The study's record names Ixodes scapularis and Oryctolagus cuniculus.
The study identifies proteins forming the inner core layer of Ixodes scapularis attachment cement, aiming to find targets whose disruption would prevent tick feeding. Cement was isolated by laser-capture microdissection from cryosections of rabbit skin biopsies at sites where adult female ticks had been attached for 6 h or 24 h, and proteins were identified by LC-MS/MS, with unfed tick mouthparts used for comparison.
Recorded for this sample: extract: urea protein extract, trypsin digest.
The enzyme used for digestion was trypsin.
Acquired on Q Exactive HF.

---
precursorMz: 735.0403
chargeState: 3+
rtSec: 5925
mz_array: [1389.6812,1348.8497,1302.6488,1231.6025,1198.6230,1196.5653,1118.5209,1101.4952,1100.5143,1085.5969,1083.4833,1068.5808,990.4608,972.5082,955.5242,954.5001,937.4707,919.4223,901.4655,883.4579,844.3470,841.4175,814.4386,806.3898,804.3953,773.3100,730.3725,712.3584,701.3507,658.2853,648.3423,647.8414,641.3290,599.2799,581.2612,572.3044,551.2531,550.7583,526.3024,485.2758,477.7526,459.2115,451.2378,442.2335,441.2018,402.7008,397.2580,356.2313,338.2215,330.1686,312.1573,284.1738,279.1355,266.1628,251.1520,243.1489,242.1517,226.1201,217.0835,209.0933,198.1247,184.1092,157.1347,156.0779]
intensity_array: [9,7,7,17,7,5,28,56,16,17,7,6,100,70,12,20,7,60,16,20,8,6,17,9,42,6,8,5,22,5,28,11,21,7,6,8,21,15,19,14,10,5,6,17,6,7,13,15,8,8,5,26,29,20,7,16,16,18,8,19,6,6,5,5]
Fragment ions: 284.1738 [y2 +HK], 397.2580 [y3 +L], 526.3024 [y4 +E], 641.3290 [y5 +D], 804.3953 [y6 +Y], 402.7008 [y6 2+], 919.4223 [y7 +D], 990.4608 [y8 +A], 1118.5209 [y9 +Q], 1231.6025 [y10 +L], 1302.6488 [y11 +A], 1389.6812 [y12 +S], 243.1489 [b2 +NK], 356.2313 [b3 +L], 485.2758 [b4 +E], 572.3044 [b5 +S], 701.3507 [b6 +E], 814.4386 [b7 +L], 901.4655 [b8 +S], 451.2378 [b8 2+], 972.5082 [b9 +A], 1085.5969 [b10 +L], 266.1628 [y2-H2O], 1100.5143 [y9-H2O], 1101.4952 [y9-NH3], 550.7583 [y9-H2O 2+], 551.2531 [y9-NH3 2+], 226.1201 [b2-NH3], 338.2215 [b3-H2O], 883.4579 [b8-H2O], 442.2335 [b8-H2O 2+], 954.5001 [b9-H2O], 477.7526 [b9-H2O 2+], 217.0835 [int. ES], 242.1517 [int. LQ], 251.1520 [int. LH], 312.1573 [int. LES-H2O], 330.1686 [int. LES], 459.2115 [int. LESE]
Match: NKLESELSALQADYDELHK - 0.99
Chemical formula: C95H151N25O35
Mass error: +8.4 ppm
Share of listed intensity explained: 78%
Cleavages seen: 16 of 18
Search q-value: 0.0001
Measured neutral mass: 2202.099 Da